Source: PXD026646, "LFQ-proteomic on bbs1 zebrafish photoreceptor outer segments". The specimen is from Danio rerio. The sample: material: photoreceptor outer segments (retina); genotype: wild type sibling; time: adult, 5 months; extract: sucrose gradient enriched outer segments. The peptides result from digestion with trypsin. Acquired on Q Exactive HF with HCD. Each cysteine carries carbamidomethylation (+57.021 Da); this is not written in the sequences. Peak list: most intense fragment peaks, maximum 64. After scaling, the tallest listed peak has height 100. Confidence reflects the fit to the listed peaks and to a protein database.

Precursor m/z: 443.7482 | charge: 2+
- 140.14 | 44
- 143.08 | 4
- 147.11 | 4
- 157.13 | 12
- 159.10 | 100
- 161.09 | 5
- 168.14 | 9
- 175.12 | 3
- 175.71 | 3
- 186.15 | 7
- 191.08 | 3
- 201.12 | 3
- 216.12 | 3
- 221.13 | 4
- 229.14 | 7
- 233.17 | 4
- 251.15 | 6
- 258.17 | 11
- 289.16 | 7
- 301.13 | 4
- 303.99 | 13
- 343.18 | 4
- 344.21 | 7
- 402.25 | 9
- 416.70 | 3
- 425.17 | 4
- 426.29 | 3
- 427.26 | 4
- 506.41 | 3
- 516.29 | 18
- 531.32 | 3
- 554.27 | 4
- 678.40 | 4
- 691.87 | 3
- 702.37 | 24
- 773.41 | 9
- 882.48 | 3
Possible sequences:
- LAWNIGGR - 99%
Modifications: none | Matched intensity: 24% | Protein's organism: Danio rerio
Identified fragments: 175.12 [y1]; 289.16 [y3]; 402.25 [y4]; 516.29 [y5]; 702.37 [y6]; 773.41 [y7]; 343.18 [y6-NH3++]; 157.13 [a2]